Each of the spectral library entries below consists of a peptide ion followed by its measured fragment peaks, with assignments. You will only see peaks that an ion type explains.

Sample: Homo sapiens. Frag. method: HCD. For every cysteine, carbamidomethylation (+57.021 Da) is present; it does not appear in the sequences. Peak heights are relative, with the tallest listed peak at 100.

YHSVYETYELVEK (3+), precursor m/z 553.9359
102.055 ... 20 <E immonium>, 110.072 ... 10 <H immonium>, 129.102 ... 11 <y1-H2O>, 130.086 ... 7 <y1-NH3>, 136.076 ... 100 <Y immonium>
147.113 ... 14 <y1>, 185.165 ... 5 <LV-CO internal>, 201.123 ... 14 <VE-CO internal>, 213.159 ... 3 <LV internal>, 215.139 ... 5 <EL-CO internal>
229.118 ... 5 <VE internal>, 237.123 ... 8 <TY-CO internal>, 243.135 ... 4 <EL internal>, 258.145 ... 11 <y2-H2O>, 265.118 ... 7 <TY internal>
276.155 ... 15 <y2>, 293.112 ... 10 <YE internal>, 301.130 ... 18 <b2>, 370.150 ... 3 <b3-H2O>, 375.224 ... 9 <y3>
388.159 ... 6 <b3>, 406.198 ... 4 <YEL internal>, 469.221 ... 9 <b4-H2O>, 487.233 ... 8 <b4>, 488.306 ... 15 <y4>
548.263 ... 5 <p-NH3^3>, 599.343 ... 4 <y5-H2O>, 617.352 ... 21 <y5>, 622.300 ... 3 <a5>, 634.291 ... 3 <b10-H2O^2>
650.293 ... 10 <b5>, 751.336 ... 3 <a6>, 779.337 ... 8 <b6>, 780.424 ... 17 <y6>, 862.374 ... 8 <b7-H2O>
880.376 ... 5 <b7>, 881.473 ... 10 <y7>
Assignment confidence: firm

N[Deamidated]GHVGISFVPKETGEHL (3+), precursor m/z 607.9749
110.071 ... 50 <H immonium>, 120.080 ... 28 <F immonium>, 226.154 ... 14 <PK internal>, 269.160 ... 18 <y2>, 282.119 ... 6 <a3>
292.107 ... 3 <b3-H2O>, 310.113 ... 43 <b3>, 381.185 ... 6 <a4>, 398.197 ... 3 <y3>, 407.207 ... 6 <y7^2>
409.182 ... 18 <b4>, 446.726 ... 3 <y8-H2O^2>, 455.733 ... 67 <y8^2>, 466.204 ... 5 <b5>, 550.621 ... 7 <y15^3>
551.291 ... 3 <a6>, 556.270 ... 11 <y5>, 579.285 ... 18 <b6>, 601.965 ... 7 <p-H2O^3>, 622.317 ... 10 <y11^2>
642.305 ... 26 <PKETGE internal>, 648.303 ... 14 <b7-H2O>, 666.318 ... 20 <b7>, 667.308 ... 8 <y6-H2O>, 685.313 ... 17 <y6>
707.368 ... 22 <y13^2>, 756.905 ... 10 <y14^2>, 777.384 ... 7 <b15^2>, 795.377 ... 30 <b8-H2O>, 813.391 ... 40 <b8>
892.438 ... 5 <y8-H2O>, 894.434 ... 4 <b9-H2O>, 910.458 ... 100 <y8>, 912.451 ... 30 <b9>, 1009.514 ... 7 <b10>
1243.631 ... 4 <y11>
Assignment confidence: firm

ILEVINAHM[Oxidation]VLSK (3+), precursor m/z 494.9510
110.071 ... 18 <H immonium>, 129.102 ... 46 <y1-H2O>, 130.086 ... 31 <y1-NH3>, 147.113 ... 80 <y1>, 183.112 ... 12 <LS-H2O internal>
199.180 ... 100 <a2>, 201.123 ... 55 <LS internal>, 211.109 ... 11 <EV-H2O internal>, 215.138 ... 30 <y4-NH3^2>, 227.175 ... 45 <b2>
228.136 ... 12 <IN internal>, 229.119 ... 32 <EV internal>, 234.145 ... 51 <y2>, 243.133 ... 69 <LE internal>, 342.202 ... 25 <LEV internal>
347.230 ... 16 <y3>, 458.237 ... 26 <y8^2>, 482.784 ... 15 <y9-CH4SO^2>, 506.272 ... 16 <y9-NH3^2>, 514.782 ... 43 <y9^2>
564.318 ... 41 <y10^2>, 593.332 ... 10 <y5>, 619.837 ... 30 <y11-H2O^2>, 628.833 ... 47 <y11^2>, 685.383 ... 15 <y12^2>
730.400 ... 22 <y6>, 801.432 ... 22 <y7>, 851.479 ... 15 <y8-CH4SO>, 915.470 ... 47 <y8>, 964.560 ... 16 <y9-CH4SO>
1028.549 ... 33 <y9>, 1127.628 ... 16 <y10>
Assignment confidence: firm

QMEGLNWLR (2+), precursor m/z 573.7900
158.093 ... 4 <y1-NH3>, 159.091 ... 2 <W immonium>, 175.119 ... 46 <y1>, 187.072 ... 15 <EG internal>, 200.140 ... 5 <LN-CO internal>
228.134 ... 3 <LN internal>, 232.112 ... 11 <a2>, 242.096 ... 42 <b2-H2O>, 243.080 ... 33 <b2-NH3>, 260.106 ... 4 <b2>
271.176 ... 4 <y2-NH3>, 288.203 ... 26 <y2>, 371.139 ... 12 <b3-H2O>, 371.205 ... 3 <y6-NH3^2>, 372.124 ... 5 <b3-NH3>
428.163 ... 4 <b4-H2O>, 429.143 ... 18 <b4-NH3>, 457.258 ... 4 <y3-NH3>, 474.285 ... 27 <y3>, 541.242 ... 3 <b5-H2O>
564.785 ... 86 <p-H2O^2>, 571.302 ... 14 <y4-NH3>, 588.326 ... 89 <y4>, 655.285 ... 4 <b6-H2O>, 701.414 ... 19 <y5>
741.400 ... 4 <y6-NH3>, 758.433 ... 100 <y6>, 841.365 ... 5 <b7-H2O>, 869.467 ... 16 <y7-H2O>, 887.475 ... 81 <y7>
1018.520 ... 12 <y8>
Assignment confidence: firm

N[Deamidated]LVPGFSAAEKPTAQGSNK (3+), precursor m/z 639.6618
120.081 ... 4 <F immonium>, 129.102 ... 8 <y1-H2O>, 155.081 ... 7 <PG internal>, 201.124 ... 63 <a2>, 229.118 ... 71 <b2>
261.156 ... 3 <y2>, 302.150 ... 5 <PGF internal>, 328.187 ... 10 <b3>, 389.183 ... 4 <PGFS internal>, 401.707 ... 4 <y8^2>
405.209 ... 6 <y4>, 460.220 ... 4 <PGFSA internal>, 516.240 ... 3 <y5-NH3>, 530.603 ... 28 <y16^3>, 533.266 ... 2 <y5>
601.315 ... 3 <y12^2>, 604.305 ... 3 <y6>, 644.828 ... 7 <y13^2>, 705.351 ... 3 <y7>, 718.363 ... 7 <y14^2>
746.873 ... 15 <y15^2>, 786.887 ... 9 <y16-NH3^2>, 795.399 ... 100 <y16^2>, 802.405 ... 28 <y8>, 844.937 ... 6 <y17^2>
845.433 ... 7 <y17^2 13C>, 930.502 ... 11 <y9>, 1059.541 ... 7 <y10>, 1130.578 ... 9 <y11>, 1201.625 ... 3 <y12>
Assignment confidence: firm